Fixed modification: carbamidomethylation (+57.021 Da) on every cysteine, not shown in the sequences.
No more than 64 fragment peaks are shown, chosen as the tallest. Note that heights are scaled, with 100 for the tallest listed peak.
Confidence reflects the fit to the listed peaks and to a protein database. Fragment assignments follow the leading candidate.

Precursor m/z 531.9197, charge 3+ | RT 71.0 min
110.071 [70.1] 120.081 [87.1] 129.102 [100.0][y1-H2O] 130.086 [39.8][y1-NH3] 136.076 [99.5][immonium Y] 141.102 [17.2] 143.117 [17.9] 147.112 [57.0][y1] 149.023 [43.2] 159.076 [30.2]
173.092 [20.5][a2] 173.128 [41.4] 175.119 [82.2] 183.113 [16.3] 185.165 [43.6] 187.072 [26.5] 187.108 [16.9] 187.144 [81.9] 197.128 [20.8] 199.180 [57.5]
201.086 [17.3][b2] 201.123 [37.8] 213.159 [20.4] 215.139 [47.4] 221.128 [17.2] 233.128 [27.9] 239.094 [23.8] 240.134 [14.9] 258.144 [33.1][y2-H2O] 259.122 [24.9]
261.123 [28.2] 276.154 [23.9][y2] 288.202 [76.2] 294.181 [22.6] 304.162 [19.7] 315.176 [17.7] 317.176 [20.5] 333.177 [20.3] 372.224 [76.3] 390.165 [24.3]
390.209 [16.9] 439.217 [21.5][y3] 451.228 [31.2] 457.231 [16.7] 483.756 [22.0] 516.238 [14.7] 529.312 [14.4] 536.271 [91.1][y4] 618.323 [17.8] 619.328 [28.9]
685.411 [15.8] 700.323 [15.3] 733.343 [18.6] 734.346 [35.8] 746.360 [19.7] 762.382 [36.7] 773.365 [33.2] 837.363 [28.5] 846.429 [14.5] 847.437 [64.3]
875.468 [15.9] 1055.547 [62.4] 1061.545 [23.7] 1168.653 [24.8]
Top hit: AEKDWEEAVPYEK 90%
Modified residues: none; Formula: C72H104N16O25; Theoretical neutral mass: 1592.7359 Da; Error: +0.9 ppm; Explained intensity: 22%; Bonds covered: 5 of 12; Organism: Schistosoma mansoni; Neutral mass: 1592.737 Da

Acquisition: Derived from Schistosoma mansoni. The sample: material: male posterior third (back end); time: adult, 45 days after mouse infection; sex: male. The digesting enzyme was trypsin.